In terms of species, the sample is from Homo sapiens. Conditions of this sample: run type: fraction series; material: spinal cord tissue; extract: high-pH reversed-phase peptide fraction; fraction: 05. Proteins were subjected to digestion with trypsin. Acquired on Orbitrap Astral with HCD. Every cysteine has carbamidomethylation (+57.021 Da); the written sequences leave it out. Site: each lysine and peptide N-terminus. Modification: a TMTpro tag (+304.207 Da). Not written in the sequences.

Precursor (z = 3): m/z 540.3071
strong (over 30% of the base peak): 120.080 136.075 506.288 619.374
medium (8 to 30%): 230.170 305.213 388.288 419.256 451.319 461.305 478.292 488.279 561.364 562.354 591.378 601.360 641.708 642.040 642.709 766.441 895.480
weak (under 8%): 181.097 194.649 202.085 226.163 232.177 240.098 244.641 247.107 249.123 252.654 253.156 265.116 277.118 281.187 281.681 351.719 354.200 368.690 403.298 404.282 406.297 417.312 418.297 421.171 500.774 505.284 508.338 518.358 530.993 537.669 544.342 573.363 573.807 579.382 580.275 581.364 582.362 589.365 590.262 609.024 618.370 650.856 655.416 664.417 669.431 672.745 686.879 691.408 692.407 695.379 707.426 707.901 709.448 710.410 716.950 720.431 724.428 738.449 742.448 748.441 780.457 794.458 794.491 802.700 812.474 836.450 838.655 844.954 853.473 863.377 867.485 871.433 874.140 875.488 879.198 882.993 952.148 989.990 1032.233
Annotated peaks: nothing assigned
Putative peptide: not identified